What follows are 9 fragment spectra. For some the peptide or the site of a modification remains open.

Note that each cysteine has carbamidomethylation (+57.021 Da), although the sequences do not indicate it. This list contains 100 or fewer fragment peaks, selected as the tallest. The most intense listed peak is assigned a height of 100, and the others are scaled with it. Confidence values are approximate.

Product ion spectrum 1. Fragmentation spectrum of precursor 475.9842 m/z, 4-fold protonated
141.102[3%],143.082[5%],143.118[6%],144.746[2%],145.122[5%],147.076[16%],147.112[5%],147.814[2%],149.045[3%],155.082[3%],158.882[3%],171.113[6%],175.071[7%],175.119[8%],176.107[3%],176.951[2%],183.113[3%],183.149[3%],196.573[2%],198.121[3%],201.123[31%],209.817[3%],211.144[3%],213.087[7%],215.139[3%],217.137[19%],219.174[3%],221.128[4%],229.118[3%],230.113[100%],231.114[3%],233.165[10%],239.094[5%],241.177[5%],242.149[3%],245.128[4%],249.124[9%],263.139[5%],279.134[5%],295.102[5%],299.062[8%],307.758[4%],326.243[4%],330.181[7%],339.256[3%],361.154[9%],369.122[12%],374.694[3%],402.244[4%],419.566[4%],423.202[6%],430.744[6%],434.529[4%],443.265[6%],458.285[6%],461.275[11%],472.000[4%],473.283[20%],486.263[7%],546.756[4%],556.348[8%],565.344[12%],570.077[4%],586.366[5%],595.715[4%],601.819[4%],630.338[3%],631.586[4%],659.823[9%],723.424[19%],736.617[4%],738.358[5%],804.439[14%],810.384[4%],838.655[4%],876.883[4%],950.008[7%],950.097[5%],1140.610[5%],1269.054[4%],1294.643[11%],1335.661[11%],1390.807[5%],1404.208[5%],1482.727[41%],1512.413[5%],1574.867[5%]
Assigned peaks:
147.076,a2
175.071,b2
175.119,y1
330.181,y8³⁺
361.154,TMQ internal
402.244,y3
430.744,y7²⁺
473.283,y4
486.263,y8-NH3²⁺
586.366,y5
601.819,y10-H2O²⁺
659.823,y11-NH3²⁺
723.424,y6
1335.661,y11
1482.727,y12
Match: SSMLFDTMQHHLALNR
Conf.: 0.99
Elemental formula: C81H129N25O24S2
Monoisotopic mass: 1899.9084 Da
Backbone bonds with an ion: 10 of 15

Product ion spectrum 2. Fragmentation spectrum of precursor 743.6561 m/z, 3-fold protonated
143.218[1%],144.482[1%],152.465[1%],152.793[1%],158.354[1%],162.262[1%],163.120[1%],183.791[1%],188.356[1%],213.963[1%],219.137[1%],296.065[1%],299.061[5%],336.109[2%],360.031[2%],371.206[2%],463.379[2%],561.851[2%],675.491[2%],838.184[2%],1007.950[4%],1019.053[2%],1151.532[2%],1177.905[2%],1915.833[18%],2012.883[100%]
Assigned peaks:
1151.532,y11
1915.833,y18
2012.883,y19
Match: DTPPQGEESHSGDGSTLETER
Conf.: 0.60
Not ruled out: something else (0.40)

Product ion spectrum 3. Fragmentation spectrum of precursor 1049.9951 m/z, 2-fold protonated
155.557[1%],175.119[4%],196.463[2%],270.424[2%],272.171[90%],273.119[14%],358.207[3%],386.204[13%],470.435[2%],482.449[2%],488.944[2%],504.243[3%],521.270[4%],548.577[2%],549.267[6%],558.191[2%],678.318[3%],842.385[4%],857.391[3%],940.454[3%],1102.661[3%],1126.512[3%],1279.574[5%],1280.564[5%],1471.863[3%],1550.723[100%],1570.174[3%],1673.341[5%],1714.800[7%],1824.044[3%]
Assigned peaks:
175.119,y1
272.171,y2
273.119,b3
358.207,a4
386.204,b4
521.270,a5
549.267,b5
678.318,y5
857.391,y14²⁺
940.454,y7
1126.512,y9
1550.723,y13
Match: GSQLYPAQQADVYYQDPR
Conf.: 0.90
Elemental formula: C93H135N25O31
Monoisotopic mass: 2097.9756 Da
Backbone bonds with an ion: 8 of 17

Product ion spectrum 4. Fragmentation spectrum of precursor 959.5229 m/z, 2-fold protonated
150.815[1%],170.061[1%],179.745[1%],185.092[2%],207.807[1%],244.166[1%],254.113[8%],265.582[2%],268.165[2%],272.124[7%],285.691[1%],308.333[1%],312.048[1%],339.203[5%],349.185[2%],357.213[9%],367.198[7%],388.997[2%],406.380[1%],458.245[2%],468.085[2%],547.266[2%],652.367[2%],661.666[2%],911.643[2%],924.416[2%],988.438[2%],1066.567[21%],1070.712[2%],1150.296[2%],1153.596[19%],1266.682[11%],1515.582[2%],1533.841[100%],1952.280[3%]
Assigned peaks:
185.092,b2
254.113,b3-H2O
268.165,LPG internal
272.124,b3
367.198,b4-H2O
652.367,b7
1066.567,y10
1153.596,y11
1266.682,y12
1533.841,y15
Match: SPSLPGLLSPLNQSSPAPR
Conf.: 0.90
Elemental formula: C84H140N24O27
Monoisotopic mass: 1917.0320 Da
Backbone bonds with an ion: 6 of 18

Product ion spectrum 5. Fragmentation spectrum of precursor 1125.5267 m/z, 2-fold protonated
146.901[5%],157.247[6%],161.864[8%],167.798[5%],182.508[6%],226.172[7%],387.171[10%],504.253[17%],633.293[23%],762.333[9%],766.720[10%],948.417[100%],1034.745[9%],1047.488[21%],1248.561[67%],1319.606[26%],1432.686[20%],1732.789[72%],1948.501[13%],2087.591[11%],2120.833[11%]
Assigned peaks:
387.171,b4-H2O
504.253,y5
633.293,y6
762.333,y7
948.417,y8
1047.488,y9
1248.561,y11
1319.606,y12
1432.686,y13
1732.789,y16
Match: VMSSIGNELANSVWEEGSQGR
Conf.: 0.90
Elemental formula: C93H148N28O35S
Monoisotopic mass: 2249.0383 Da
Backbone bonds with an ion: 9 of 20

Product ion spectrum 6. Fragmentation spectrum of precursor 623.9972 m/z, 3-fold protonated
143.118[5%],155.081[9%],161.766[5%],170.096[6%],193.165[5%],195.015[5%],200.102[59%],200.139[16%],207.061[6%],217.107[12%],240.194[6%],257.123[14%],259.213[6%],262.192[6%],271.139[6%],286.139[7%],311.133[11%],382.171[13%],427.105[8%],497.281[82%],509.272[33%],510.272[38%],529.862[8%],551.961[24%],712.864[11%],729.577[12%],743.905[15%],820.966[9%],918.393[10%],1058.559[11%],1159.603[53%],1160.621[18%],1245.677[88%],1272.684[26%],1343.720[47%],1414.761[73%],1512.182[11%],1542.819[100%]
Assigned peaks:
155.081,PG internal
200.102,b3
257.123,GAQ internal
271.139,GAAA internal
311.133,b4-NH3
497.281,y5
1058.559,y11
1159.603,y12
1272.684,y13
1343.720,y14
1414.761,y15
1542.819,y17
Match: AGAQGAAAITTSGSTKPPGAR
Conf.: 0.90
Elemental formula: C77H132N26O28
Monoisotopic mass: 1868.9704 Da
Backbone bonds with an ion: 8 of 20

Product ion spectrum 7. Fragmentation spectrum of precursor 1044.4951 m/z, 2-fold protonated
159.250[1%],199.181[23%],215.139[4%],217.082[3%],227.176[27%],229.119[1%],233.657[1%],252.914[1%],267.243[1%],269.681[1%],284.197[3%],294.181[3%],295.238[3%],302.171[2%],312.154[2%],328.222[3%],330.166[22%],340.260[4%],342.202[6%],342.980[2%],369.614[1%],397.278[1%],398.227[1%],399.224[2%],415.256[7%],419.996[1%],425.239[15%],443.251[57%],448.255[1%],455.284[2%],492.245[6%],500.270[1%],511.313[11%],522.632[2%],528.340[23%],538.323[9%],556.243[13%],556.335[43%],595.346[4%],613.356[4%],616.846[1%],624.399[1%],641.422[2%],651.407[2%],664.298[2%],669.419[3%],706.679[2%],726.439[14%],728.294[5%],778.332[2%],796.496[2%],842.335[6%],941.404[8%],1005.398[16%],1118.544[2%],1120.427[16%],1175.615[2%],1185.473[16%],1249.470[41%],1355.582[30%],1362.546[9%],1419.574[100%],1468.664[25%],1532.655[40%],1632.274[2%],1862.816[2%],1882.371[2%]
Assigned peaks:
199.181,a2
215.139,LT internal
217.082,TD internal
227.176,b2
229.119,DI internal
284.197,ILG internal
294.181,y2
312.154,LTD-H2O internal
328.222,b3
330.166,LTD internal
342.202,DIL internal
397.278,ILGI internal
399.224,DILG internal
415.256,a4
425.239,b4-H2O
443.251,b4
492.245,y4-CH4SO
528.340,a5
538.323,b5-H2O
556.243,y4
556.335,b5
641.422,a6
651.407,b6-H2O
664.298,y6-CH4SO
669.419,b6
726.439,b7
728.294,y6
778.332,y7-CH4SO
842.335,y7
941.404,y8-CH4SO
1005.398,y8
1120.427,y9
1185.473,y10-CH4SO
1249.470,y10
1355.582,y12-CH4SO
1362.546,y11
1419.574,y12
1468.664,y13-CH4SO
1532.655,y13
Match: LLTDILGIEDYNGDM(ox)DFK
Conf.: 0.99
Elemental formula: C92H142N20O33S
Monoisotopic mass: 2086.9769 Da
Backbone bonds with an ion: 13 of 17

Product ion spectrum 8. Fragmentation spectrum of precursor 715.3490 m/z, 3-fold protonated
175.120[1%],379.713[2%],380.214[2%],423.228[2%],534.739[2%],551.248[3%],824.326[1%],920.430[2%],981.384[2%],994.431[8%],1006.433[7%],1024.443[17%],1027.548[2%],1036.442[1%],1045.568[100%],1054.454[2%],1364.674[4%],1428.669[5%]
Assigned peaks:
175.120,y1
824.326,PDFYWD internal
1027.548,b9-H2O
1045.568,b9
Match: (ac)-INLSSDFLITPDFYWDR
Conf.: 0.35
Not ruled out: something else (0.65)

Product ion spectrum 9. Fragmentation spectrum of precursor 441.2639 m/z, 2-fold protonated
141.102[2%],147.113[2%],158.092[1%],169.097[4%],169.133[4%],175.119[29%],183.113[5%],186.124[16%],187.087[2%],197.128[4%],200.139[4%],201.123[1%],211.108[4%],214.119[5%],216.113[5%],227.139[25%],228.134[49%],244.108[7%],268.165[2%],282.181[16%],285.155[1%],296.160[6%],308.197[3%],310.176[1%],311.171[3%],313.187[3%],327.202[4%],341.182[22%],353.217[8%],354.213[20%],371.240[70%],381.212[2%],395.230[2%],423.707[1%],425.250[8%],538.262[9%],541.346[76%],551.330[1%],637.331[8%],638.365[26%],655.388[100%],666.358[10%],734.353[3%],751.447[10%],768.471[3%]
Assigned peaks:
141.102,AP-CO internal
158.092,y1-NH3
169.097,AP internal
169.133,PV-CO internal
175.119,y1
186.124,NV-CO internal
197.128,PV internal
200.139,LN-CO internal
214.119,NV internal
227.139,b2
228.134,LN internal
268.165,VAP internal
285.155,NVA internal
313.187,a3
327.202,LNV internal
341.182,b3
354.213,y3-NH3
371.240,y3
425.250,y4-NH3
541.346,y5
638.365,y6-NH3
655.388,y6
751.447,y7-NH3
768.471,y7
Match: (ac)-ALNVAPVR
Conf.: 0.99
Elemental formula: C39H68N12O11
Monoisotopic mass: 880.5131 Da
Backbone bonds with an ion: 5 of 7

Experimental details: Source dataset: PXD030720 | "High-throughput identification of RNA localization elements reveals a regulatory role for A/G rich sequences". Sample origin: Mus musculus. Desthiobiotinylated in vitro transcribed RNA probes on streptavidin beads incubated with differentiated CAD or N2a cell lysate; eluates TCA-precipitated, microwave-assisted trypsin digestion; nanoAcquity UPLC with Q Exactive, HCD; MaxQuant label-free. Protease: trypsin. The instrument in this experiment was Q Exactive HF. The software merged each recognised isotope cluster into one peak at charge 1.